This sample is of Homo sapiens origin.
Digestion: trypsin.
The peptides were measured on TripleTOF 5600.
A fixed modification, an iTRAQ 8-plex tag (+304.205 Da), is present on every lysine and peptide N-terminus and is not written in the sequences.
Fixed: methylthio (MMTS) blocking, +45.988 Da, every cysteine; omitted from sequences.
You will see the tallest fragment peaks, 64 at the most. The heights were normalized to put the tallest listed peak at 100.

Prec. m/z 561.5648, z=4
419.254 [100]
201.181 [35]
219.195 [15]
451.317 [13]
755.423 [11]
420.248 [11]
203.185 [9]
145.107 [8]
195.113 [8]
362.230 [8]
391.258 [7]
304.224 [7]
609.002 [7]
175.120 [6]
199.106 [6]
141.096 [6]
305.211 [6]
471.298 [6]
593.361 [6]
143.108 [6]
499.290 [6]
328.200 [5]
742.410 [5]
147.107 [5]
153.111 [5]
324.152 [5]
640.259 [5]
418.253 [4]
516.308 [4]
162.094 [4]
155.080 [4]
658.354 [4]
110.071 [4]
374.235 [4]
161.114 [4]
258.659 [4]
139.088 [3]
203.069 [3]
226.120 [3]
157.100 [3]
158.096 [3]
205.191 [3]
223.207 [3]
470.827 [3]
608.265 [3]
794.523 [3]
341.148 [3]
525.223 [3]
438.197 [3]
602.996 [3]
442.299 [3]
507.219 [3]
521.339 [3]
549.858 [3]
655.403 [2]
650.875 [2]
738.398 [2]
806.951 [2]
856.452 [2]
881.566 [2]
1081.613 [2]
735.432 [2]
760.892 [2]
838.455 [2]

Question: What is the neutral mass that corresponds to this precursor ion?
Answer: That works out to 2242.230 Da: (m/z − 1.00728) × 4.

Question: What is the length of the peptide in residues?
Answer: 13 residues in total.

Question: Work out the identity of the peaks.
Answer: 451.317: y1 +K; 470.827: y3++ +GK; 521.339: y4++ +T; 549.858: y5++ +G; 650.875: y7++ +DS; 609.002: y12+++; 419.254: b1 +N; 516.308: b2 +P; 742.410: b4 +PE; 856.452: b5 +N; 806.951: y10-H2O++; 499.290: b2-NH3; 391.258: a1; 341.148: internal-PEN; 438.197: internal-PPEN; 640.259: internal-PPENSD; 305.211: tag ion

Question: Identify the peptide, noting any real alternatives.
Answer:
1) NPPENSDSGTGKK (99%)

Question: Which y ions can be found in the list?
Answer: y1, y3, y4, y5, y7 and y12.

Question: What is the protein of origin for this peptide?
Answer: Eukaryotic translation initiation factor 5 (EIF5, P55010), residues 144 to 156.